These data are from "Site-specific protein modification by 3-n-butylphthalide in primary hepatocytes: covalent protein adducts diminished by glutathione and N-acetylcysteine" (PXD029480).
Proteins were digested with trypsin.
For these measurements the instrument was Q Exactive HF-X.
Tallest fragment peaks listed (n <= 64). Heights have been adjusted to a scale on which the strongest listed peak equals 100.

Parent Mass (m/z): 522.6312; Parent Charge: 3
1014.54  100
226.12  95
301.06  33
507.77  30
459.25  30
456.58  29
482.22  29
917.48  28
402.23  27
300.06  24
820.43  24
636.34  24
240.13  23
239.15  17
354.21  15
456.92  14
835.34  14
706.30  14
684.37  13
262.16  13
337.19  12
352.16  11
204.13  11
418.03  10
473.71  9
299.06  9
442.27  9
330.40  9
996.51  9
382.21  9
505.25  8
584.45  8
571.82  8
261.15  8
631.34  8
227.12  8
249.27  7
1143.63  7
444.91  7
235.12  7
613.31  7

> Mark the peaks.
402.23 y4
636.34 y6 +PH
820.43 y8 +PS
917.48 y9 +P
459.25 y9++
1014.54 y10 +P
507.77 y10++
571.82 y11++ +K
684.37 y13++ +PQ
261.15 y5-H2O++
996.51 y10-H2O
354.21 internal PQK
613.31 internal PPPSPH

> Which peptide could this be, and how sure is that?
VVPQKPPPSPHPTGK
Chance of being right: 0.99

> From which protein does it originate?
Endoplasmic reticulum lectin (Os9, A0A8I6GKC0), residues 520 to 534.

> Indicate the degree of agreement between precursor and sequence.
Referenced to the computed m/z of 522.6315, the error is -0.5 ppm.

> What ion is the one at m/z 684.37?
Ion: y13++. m/z: 684.37. Corresponds to the last 13 residues (PQKPPPSPHPTGK), charge 2+.

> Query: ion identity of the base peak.
You are looking at y10 at m/z 1014.54, which corresponds to the last 10 residues (PPPSPHPTGK), charge 1+.